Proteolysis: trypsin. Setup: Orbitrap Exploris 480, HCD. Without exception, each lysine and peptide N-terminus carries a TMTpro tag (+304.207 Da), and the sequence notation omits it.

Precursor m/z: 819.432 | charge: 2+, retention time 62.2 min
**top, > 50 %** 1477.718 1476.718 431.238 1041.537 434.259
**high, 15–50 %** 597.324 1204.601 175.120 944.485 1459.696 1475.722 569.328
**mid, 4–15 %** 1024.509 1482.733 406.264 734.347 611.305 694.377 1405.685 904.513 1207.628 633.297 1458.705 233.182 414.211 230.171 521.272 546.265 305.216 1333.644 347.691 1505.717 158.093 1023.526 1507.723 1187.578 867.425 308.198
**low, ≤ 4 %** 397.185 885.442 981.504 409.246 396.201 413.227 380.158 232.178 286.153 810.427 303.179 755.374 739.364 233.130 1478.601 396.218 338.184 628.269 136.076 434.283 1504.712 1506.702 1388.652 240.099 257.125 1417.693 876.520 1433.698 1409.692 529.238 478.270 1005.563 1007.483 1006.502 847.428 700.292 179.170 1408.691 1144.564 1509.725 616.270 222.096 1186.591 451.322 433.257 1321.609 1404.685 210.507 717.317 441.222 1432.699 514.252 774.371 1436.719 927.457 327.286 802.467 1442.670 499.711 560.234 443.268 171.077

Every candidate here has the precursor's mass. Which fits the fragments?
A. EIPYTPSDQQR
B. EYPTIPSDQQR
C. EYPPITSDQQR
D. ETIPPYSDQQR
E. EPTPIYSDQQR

Candidate C: EYPPITSDQQR.

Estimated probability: 0.99
Fragment assignments:
mz,ion
175.120,y1 +R
303.179,y2 +Q
431.238,y3 +Q
546.265,y4 +D
633.297,y5 +S
734.347,y6 +T
847.428,y7 +I
944.485,y8 +P
1041.537,y9 +P
521.272,y9²⁺
1204.601,y10 +Y
434.259,b1 +E
597.324,b2 +Y
694.377,b3 +P
904.513,b5 +PI
1005.563,b6 +T
1207.628,b8 +SD
158.093,y1-NH3
286.153,y2-NH3
413.227,y3-H2O
414.211,y3-NH3
529.238,y4-NH3
616.270,y5-NH3
717.317,y6-NH3
927.457,y8-NH3
1023.526,y9-H2O
1024.509,y9-NH3
1186.591,y10-H2O
1187.578,y10-NH3
406.264,a1
569.328,a2
876.520,a5
810.427,precursor-H2O²⁺
257.125,internal-QQ
308.198,internal-PPI
409.246,internal-PPIT
514.252,internal-PITSD
611.305,internal-PPITSD
136.076,imm Y
305.216,cleaved tag